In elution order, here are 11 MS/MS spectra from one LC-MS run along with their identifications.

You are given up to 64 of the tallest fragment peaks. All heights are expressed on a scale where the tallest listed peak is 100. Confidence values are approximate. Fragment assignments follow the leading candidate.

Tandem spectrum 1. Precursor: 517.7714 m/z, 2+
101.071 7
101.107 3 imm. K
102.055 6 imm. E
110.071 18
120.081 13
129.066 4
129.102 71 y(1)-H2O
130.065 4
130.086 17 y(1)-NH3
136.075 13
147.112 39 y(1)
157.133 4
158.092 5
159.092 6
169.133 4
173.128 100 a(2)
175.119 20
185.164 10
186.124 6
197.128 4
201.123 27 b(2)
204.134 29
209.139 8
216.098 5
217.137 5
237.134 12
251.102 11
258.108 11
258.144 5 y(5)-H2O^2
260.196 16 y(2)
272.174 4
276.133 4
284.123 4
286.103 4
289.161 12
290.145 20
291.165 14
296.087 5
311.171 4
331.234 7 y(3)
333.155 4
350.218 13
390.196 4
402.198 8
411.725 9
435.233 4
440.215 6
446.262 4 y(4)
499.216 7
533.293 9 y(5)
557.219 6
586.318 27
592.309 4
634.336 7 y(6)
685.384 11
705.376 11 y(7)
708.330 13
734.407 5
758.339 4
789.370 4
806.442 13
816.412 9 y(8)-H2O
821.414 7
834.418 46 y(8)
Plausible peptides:
* TVEATSDALK - 99%
Source protein: SLIT-ROBO Rho GTPase-activating protein 1-like (LOC116297767, A0A6P8IB07); Residues: 354-363

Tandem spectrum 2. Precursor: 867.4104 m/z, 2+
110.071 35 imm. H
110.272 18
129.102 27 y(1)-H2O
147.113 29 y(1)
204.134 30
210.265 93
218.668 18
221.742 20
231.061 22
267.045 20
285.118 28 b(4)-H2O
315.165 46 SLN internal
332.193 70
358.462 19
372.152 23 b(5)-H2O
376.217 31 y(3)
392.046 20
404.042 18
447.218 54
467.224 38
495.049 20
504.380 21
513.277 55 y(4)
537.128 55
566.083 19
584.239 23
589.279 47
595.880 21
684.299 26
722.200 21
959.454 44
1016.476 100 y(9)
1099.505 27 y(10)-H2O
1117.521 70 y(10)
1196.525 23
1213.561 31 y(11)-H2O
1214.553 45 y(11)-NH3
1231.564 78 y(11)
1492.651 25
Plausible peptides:
* GSTGSLNTGPSFDHTQK - 90%
Source protein: MAM and LDL-receptor class A domain-containing protein 2-like (LOC116297172, A0A6P8I808); Residues: 8303-8319

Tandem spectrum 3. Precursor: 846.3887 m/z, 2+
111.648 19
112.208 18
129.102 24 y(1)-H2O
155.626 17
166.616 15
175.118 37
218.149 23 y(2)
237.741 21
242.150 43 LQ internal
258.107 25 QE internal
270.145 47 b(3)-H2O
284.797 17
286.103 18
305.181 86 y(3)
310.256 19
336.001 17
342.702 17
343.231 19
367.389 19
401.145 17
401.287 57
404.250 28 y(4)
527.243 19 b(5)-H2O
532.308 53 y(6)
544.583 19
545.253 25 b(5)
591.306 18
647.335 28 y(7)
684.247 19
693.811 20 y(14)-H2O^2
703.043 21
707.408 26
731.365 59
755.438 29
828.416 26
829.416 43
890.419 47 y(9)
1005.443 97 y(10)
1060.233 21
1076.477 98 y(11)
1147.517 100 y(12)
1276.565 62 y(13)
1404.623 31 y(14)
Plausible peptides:
* SSLQEAADNEDGAVSAK - 99%
Source protein: Extended synaptotagmin-2-A-like isoform X1 (LOC116301742, A0A6P8IIN0); Residues: 99-115

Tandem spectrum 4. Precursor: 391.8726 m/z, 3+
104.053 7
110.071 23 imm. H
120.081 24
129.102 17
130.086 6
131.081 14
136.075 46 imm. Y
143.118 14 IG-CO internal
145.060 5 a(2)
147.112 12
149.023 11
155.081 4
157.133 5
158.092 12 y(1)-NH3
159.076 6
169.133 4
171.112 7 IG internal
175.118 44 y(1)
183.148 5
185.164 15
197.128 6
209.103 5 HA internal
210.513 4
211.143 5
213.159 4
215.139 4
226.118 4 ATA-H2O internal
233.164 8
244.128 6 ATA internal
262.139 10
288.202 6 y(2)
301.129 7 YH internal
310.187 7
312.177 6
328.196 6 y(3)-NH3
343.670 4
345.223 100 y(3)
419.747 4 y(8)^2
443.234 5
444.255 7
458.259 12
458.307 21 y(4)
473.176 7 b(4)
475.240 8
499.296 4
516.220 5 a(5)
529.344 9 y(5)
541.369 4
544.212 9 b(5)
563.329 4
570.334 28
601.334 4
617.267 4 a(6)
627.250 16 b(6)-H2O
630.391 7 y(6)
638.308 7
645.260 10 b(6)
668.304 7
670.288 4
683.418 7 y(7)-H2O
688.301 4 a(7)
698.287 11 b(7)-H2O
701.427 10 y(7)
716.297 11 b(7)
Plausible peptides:
* DGYHATAIGIR - 99%
Source protein: Uncharacterized protein LOC116306407 (LOC116306407, A0A6P8IYR6); Residues: 255-265

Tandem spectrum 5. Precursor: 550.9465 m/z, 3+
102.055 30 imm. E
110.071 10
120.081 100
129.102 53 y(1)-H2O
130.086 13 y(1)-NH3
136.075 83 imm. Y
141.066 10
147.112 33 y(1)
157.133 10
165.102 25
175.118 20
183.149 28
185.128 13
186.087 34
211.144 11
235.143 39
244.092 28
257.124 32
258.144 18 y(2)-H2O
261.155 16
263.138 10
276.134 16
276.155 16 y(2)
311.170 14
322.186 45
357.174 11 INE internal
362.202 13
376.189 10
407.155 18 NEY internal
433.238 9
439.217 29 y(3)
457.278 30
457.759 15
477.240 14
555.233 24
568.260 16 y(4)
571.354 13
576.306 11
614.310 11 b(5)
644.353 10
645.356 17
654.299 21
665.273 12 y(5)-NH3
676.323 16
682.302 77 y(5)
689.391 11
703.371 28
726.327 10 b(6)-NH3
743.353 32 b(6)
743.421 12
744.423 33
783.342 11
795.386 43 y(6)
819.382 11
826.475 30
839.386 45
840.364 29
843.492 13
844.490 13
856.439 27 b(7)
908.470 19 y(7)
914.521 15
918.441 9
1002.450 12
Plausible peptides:
* IKENEELINEYEK - 99%
Source protein: Spectrin beta chain (LOC116290061, A0A6P8HCV3); Residues: 334-346

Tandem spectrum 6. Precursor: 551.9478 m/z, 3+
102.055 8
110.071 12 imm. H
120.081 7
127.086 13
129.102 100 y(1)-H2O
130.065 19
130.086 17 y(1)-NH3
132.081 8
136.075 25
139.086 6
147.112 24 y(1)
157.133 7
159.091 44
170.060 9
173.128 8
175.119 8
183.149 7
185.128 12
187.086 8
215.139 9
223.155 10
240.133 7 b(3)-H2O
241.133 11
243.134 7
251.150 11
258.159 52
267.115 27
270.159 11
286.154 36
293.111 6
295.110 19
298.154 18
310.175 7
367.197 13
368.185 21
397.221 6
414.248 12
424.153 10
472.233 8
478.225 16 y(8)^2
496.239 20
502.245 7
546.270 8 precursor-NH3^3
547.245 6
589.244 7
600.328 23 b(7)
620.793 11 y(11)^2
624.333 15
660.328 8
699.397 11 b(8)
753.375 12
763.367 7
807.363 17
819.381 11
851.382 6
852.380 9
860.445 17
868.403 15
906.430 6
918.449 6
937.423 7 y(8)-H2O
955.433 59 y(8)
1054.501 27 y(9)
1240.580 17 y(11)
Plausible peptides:
* VASGVSVVPPTC[Carbamidomethyl]THDK - 90%
Source protein: Uncharacterized protein LOC116306618 (LOC116306618, A0A6P8IYI2); Residues: 624-639

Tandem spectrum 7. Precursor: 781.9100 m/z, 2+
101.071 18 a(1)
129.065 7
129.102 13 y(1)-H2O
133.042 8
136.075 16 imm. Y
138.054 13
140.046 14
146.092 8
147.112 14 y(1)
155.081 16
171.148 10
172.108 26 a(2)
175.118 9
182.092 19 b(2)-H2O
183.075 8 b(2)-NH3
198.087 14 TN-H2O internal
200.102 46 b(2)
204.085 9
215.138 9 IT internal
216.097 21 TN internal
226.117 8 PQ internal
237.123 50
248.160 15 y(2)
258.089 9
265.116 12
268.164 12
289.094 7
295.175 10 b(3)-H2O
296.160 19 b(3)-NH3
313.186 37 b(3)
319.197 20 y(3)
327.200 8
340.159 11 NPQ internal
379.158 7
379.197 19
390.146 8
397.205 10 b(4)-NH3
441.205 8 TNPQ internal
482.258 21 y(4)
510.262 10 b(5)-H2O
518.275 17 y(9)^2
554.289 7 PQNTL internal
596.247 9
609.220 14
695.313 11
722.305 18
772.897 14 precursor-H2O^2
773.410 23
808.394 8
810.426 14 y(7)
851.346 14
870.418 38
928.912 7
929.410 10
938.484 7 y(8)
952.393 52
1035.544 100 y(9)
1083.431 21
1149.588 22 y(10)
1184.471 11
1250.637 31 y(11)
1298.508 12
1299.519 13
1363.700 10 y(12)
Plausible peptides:
* QAITNPQNTLYATK - 99%
Source protein: Stress-70 protein, mitochondrial-like (LOC116296580, A0A6P8HYV7); Residues: 111-124

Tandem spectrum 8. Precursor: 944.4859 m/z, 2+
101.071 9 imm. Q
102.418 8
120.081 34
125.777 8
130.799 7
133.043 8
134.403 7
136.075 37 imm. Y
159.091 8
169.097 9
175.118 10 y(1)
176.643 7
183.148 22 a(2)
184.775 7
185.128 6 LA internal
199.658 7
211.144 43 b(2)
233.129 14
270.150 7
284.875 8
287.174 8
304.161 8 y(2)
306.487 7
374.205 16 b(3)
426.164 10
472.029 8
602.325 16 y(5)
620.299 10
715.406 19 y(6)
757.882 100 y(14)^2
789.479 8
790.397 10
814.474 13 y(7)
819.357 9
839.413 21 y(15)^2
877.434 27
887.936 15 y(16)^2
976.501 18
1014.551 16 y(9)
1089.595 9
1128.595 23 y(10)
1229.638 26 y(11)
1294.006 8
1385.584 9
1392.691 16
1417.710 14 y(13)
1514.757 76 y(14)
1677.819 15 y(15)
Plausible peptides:
* IPYPGMTNAEVLAQVER - 99%
Source protein: Tyrosine-protein kinase (LOC116293579, A0A6P8HPA2); Residues: 456-472

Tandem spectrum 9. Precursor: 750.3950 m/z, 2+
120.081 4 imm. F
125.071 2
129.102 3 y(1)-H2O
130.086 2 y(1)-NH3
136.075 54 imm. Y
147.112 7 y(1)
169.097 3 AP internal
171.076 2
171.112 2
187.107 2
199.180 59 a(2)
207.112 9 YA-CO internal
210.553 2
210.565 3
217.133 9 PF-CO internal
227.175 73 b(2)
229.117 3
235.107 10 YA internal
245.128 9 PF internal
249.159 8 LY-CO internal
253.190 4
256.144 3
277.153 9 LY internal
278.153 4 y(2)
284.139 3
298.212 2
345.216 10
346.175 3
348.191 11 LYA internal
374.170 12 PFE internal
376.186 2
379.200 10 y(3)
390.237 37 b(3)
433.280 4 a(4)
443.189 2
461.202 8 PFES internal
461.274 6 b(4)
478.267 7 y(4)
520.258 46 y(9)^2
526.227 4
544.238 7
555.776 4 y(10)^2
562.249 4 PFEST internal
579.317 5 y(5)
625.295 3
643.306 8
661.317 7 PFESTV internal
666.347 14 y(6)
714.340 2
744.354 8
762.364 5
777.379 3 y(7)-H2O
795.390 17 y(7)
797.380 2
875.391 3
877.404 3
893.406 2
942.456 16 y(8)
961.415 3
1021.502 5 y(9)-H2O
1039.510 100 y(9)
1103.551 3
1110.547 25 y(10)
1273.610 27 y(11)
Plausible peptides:
* LLYAPFESTVTMK - 99%
Source protein: Pyruvate carboxylase (LOC116302224, A0A6P8IKJ8); Residues: 858-870

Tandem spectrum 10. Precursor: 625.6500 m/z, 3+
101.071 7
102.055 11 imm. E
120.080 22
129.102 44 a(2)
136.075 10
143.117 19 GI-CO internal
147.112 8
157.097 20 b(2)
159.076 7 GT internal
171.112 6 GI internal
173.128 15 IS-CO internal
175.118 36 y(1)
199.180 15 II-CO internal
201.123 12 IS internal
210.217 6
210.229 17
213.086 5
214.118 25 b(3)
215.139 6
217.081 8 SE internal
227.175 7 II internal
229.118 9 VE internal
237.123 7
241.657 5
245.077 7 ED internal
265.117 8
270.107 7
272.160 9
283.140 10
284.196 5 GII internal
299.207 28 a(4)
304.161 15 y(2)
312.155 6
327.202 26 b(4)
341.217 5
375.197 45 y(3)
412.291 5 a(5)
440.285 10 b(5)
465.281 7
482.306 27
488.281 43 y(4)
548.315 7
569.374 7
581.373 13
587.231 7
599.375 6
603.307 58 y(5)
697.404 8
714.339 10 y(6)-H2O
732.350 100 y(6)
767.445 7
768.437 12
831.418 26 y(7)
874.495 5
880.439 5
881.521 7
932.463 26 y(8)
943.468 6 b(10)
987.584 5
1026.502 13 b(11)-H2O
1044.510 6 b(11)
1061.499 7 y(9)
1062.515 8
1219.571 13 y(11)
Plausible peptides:
* GVGIISEGTETVEDIAER - 99%
Source protein: Sodium/potassium-transporting ATPase subunit alpha (LOC116297980, A0A6P8IAD9); Residues: 685-702

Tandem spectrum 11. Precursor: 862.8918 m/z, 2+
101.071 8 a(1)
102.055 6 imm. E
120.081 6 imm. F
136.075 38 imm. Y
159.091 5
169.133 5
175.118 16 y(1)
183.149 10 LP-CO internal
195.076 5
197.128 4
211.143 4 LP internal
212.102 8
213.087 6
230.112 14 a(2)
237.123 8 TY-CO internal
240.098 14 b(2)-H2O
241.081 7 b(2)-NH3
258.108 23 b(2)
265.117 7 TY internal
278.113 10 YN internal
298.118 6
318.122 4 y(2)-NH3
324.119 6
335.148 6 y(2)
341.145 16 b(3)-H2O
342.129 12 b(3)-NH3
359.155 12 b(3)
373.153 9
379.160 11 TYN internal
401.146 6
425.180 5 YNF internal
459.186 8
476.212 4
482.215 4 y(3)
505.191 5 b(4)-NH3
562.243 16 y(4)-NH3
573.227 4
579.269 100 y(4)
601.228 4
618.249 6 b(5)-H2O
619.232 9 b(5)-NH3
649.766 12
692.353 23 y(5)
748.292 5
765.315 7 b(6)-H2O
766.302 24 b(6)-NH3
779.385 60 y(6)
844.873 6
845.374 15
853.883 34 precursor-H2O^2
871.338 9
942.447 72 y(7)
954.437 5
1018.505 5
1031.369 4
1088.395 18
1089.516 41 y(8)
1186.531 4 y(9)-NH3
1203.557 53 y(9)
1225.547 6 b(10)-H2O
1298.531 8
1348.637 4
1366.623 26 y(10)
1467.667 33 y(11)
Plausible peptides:
* QETYNFYSLPFC[Carbamidomethyl]R - 99%
Source protein: Transmembrane 9 superfamily member (LOC116290638, A0A6P8HLT7); Residues: 49-61

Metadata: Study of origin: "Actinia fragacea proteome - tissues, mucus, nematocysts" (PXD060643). Biological source: Actinia fragacea. The proteins were cleaved with trypsin. Acquisition was done on Q Exactive HF.